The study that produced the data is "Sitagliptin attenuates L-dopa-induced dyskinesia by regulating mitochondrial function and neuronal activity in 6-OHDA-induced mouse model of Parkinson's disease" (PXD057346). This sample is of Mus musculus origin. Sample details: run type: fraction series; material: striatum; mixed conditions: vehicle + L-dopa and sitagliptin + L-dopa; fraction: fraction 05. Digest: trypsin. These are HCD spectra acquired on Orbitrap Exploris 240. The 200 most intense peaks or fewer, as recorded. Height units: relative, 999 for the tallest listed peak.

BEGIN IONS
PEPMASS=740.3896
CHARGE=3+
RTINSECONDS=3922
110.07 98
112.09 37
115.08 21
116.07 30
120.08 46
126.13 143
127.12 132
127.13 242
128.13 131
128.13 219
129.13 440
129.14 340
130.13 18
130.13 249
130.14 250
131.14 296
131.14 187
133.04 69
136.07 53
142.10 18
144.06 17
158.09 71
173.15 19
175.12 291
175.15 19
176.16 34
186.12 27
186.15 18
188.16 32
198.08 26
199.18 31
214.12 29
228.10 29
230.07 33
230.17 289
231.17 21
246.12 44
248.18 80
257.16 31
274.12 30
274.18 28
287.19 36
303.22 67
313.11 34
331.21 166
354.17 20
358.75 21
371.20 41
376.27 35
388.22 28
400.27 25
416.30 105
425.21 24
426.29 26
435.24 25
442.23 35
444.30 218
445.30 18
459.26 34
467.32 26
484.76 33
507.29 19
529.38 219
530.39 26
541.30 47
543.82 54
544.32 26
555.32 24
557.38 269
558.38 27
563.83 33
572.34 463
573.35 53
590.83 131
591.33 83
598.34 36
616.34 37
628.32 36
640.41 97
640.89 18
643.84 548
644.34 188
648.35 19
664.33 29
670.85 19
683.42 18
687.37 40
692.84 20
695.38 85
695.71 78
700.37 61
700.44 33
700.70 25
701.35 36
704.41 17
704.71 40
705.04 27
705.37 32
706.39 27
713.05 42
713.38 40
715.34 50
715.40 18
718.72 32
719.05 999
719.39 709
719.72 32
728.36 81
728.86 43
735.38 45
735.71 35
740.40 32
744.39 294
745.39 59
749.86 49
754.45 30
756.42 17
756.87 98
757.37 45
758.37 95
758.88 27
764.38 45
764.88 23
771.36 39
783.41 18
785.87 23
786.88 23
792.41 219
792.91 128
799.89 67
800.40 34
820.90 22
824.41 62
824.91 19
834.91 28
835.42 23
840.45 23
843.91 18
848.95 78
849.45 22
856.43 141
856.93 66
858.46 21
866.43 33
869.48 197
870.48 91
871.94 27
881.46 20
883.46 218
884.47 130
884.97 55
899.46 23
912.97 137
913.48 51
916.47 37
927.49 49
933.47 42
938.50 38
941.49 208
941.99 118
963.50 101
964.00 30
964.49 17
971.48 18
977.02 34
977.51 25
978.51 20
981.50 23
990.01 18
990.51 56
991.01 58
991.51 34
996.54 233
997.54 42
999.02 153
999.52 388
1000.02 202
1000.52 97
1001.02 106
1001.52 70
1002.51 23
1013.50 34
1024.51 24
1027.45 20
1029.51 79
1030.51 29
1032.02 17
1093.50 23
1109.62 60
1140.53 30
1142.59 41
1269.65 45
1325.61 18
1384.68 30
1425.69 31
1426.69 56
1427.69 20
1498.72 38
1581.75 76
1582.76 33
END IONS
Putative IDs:
1. (tmt)-TIIM(ox)NDC(cam)IIRGDLANVR, 0.99
Molecular formula: C90[13C]4H164N27[15N]O29S2
Precursor error: -13.3 ppm
Intensity explained: 63%
Bond coverage: 15 of 16
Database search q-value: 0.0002
Protein's organism: Mus musculus
What each peak is:
ion	m/z
parent-CH4SO 3+	719.05
parent-CH4SO 3+ isotope	719.39
y11 2+	643.84
y5	572.34
reporter	129.13
reporter	129.14
reporter	131.14
y7	744.39
y1	175.12
whole tag	230.17
b3	557.38
reporter	130.14
reporter	130.13
reporter	127.13
y9-NH3	996.54
reporter	128.13
a3	529.38
y8-NH3	883.46
b2	444.30
b6-CH4SO	869.48
y11 2+ isotope	644.34
reporter	131.14
b1	331.21
reporter	126.13
reporter	127.12
reporter	128.13
y8-NH3 isotope	884.47
a2	416.30
b4-CH4SO	640.41
y13 2+	758.37
b6-CH4SO isotope	870.48
b7-CH4SO	1029.51
y1-NH3	158.09
immonium C(cam)	133.04
a1	303.22
b12 2+	824.41
y10-NH3	1109.62
y7 isotope	745.39
y5 isotope	573.35
y13-NH3 2+	749.86
y11-NH3	1269.65
int(C(cam)I-CO)	246.12
y9-NH3 isotope	997.54
b6	933.47
b8-CH4SO	1142.59
y3-NH3	371.20
y6	687.37
y13-NH3	1498.72
immonium R-NH3	112.09
b14 2+	916.47
y12 2+	701.35
y4-NH3	442.23
y4	459.26
int(ND)	230.07
y10 2+	563.83
parent-CH4SO 3+ 2nd isotope	719.72
y2-NH3	257.16
b5-CH4SO	754.45
int(C(cam)I)	274.12
y12-NH3	1384.68
b7-CH4SO isotope	1030.51
int(NV)	214.12
y3	388.22
y2	274.18
int(NV-CO)	186.12
b3 isotope	558.38
b13-H2O 2+	871.94
y13 2+ isotope	758.88
b2-H2O	426.29
a3 isotope	530.39
y5-NH3	555.32
b7	1093.50
whole tag isotope	231.17
y12-NH3 2+	692.84
y9 2+	507.29
b12 2+ isotope	824.91
b2 isotope	445.30
reporter	130.13
b4	704.41